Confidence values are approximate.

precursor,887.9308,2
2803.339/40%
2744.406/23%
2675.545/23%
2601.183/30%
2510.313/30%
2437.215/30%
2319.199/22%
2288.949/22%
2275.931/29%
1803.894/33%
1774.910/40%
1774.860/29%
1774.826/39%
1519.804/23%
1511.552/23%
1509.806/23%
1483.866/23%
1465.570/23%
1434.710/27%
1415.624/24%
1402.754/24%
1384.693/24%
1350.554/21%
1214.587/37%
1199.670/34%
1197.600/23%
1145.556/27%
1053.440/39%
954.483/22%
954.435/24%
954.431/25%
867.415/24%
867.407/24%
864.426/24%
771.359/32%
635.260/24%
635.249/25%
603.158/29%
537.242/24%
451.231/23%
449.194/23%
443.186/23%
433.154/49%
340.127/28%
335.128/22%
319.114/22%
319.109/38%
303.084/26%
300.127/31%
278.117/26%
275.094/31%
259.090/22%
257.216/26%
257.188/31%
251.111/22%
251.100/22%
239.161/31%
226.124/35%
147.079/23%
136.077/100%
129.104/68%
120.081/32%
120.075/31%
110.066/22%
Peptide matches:
- GVSETSFLSKSDHSFF - fairly confident
PTMs: none
Share of listed intensity explained: 18%
Bond coverage: 4 of 15
Observed mass: 1773.847 Da
Order not shown by the fragments: G1-S6, F7-L8, K10-D12, H13-F16
What each peak is: 120.081 F immonium | 129.104 a2 | 226.124 b3-H2O | 537.242 y4 | 867.407 y7 | 954.431 y8 | 1197.600 y10-NH3 | 1214.587 y10 | 1384.693 y12-H2O | 1774.826 precursor

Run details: In terms of species, the sample is from Homo sapiens. Experimental condition: run type: fraction series; strain: IHW09060; material: HLA-homozygous B lymphoblastoid cells; medium: RPMI with 15% fetal bovine serum and sodium pyruvate; extract: HLA-DQ-bound peptides (SPVL3 antibody affinity eluate); fraction: RP-HPLC fraction 23. The analysis was done without digesting the sample with a protease. The instrument was TripleTOF 5600.